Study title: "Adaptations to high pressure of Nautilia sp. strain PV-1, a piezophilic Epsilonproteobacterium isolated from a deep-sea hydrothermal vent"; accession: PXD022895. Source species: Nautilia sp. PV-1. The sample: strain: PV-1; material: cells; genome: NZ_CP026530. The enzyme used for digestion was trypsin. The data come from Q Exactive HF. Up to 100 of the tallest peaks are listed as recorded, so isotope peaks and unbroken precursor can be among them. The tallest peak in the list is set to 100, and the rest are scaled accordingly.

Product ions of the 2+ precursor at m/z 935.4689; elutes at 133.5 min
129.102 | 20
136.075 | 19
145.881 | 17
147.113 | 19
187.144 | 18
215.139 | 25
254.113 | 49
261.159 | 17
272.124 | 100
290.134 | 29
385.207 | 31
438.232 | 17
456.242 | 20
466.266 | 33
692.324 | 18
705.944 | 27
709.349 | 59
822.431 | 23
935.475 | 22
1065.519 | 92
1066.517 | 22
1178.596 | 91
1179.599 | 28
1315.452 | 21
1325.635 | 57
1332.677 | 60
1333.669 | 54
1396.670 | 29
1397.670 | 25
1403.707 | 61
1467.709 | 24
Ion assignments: y1-H2O 129.102 | y1 147.113 | int. TL-CO 187.144 | int. TL 215.139 | b3-H2O 272.124 | b3 290.134 | b4-H2O 385.207 | b5-H2O 456.242 | b7 692.324 | y6 709.349 | y7 822.431 | y9 1065.519 | y9 iso1 1066.517 | y10 1178.596 | y10 iso1 1179.599 | y11 1325.635 | y12-CH4SO 1332.677 | y12 1396.670 | y12 iso1 1397.670 | y13-CH4SO 1403.707 | y13 1467.709
Possible identities:
* STTLAAM(+15.99)INEINE(+14.02)AFSK | less likely
Neutral mass: 1868.923 Da